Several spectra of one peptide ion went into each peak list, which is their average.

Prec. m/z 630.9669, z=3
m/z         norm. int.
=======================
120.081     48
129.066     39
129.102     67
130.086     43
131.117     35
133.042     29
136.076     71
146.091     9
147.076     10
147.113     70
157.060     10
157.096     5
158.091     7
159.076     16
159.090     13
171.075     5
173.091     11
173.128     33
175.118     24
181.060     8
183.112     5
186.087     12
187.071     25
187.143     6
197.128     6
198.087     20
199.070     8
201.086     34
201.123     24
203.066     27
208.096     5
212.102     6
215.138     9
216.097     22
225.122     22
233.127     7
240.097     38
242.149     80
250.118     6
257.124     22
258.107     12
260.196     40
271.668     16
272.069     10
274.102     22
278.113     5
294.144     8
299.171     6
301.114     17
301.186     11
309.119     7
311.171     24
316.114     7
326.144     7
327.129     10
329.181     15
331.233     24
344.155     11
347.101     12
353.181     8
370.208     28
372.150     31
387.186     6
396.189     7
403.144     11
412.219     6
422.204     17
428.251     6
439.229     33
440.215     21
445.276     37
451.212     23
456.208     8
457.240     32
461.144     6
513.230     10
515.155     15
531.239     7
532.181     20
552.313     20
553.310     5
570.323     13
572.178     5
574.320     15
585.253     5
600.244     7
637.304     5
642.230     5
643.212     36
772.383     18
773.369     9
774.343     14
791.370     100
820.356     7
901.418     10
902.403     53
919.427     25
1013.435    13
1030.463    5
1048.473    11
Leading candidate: LQQSISDAEQC(+57.02)GENALK - 0.99
Elemental formula: C76H127N23O31S; Share of listed intensity explained: 70%
Peak labels: 129.10 is y1-H2O | 130.09 is y1-NH3 | 133.04 is imm. C(cam) | 147.11 is y1 | 158.09 is internal NA-CO | 159.08 is internal DA-CO | 173.09 is internal AE-CO | 173.13 is internal SI-CO | 183.11 is internal SI-H2O | 186.09 is internal NA | 187.07 is internal DA | 198.09 is internal QS-H2O | 201.09 is internal AE | 201.12 is internal SI | 203.07 is internal SD | 216.10 is internal QS | 225.12 is b2-NH3 | 240.10 is internal EQ-H2O | 242.15 is b2 | 257.12 is internal QQ | 258.11 is internal EQ | 260.20 is y2 | 274.10 is internal SDA | 299.17 is internal NAL | 301.11 is internal GEN | 311.17 is internal QSI-H2O | 316.11 is internal DAE | 326.14 is internal QQS-H2O | 329.18 is internal QSI | 331.23 is y3 | 344.16 is internal QQS | 347.10 is internal C(+57.02)GE | 353.18 is b3-NH3 | 370.21 is b3 | 372.15 is internal GENA | 387.19 is y7-H2O++ | 396.19 is y7++ | 403.14 is internal SDAE | 428.25 is y4-NH3 | 439.23 is b4-H2O | 440.22 is b4-NH3 | 445.28 is y4 | 451.21 is y8-H2O++ | 457.24 is b4 | 461.14 is internal C(+57.02)GEN | 552.31 is b5-H2O | 553.31 is b5-H2O M+1 | 570.32 is b5 | 574.32 is y5 | 772.38 is b7 | 774.34 is y7-NH3 | 791.37 is y7 | 901.42 is y8-H2O | 902.40 is y8-NH3 | 919.43 is y8 | 1030.46 is y9-H2O | 1048.47 is y9

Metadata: Sample species: Homo sapiens. Dissociation method: HCD.